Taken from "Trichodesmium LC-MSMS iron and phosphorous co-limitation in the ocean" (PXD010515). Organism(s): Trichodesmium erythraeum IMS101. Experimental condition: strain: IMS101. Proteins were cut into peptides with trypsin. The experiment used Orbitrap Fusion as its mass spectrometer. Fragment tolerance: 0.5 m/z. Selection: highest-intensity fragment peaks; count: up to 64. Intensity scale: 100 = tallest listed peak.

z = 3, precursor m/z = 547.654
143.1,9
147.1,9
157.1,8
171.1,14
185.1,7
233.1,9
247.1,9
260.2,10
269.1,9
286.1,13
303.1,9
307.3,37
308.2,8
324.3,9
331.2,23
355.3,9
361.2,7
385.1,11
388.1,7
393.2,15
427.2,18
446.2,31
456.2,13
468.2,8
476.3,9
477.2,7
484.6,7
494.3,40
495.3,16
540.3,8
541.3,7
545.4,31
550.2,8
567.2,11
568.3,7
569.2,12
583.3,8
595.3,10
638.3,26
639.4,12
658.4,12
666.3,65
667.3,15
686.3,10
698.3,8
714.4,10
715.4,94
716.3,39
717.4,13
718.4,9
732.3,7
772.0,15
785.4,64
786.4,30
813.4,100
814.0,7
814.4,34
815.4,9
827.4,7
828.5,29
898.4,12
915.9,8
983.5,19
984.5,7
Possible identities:
  VGNRPAAFLGLVDALK | secure, 99%
PTMs: none | Monoisotopic mass: 1639.9410 Da | Bonds covered: 12 of 15 | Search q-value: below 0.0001 | Protein match: Glycosyltransferase RgtA/B/C/D-like domain-containing protein (Tery_1341, Q116B8) | Protein positions: 415-430 | Precursor neutral mass: 1639.940 Da | Residues the ladder does not order: V1-G2, N3-R4, P5-A6
What each peak is: y1 (147.1); b2 (157.1); y2 (260.2); y3 (331.2); b4 (427.2); y4 (446.2); y5 (545.4); b6 (595.3); a7 (638.3); y6 (658.4); b7 (666.3); b7 13C (667.3); y7-NH3 (698.3); y7 (715.4); y7 13C (716.3); b8 (813.4); y8 (828.5); b10 (983.5); b10 13C (984.5)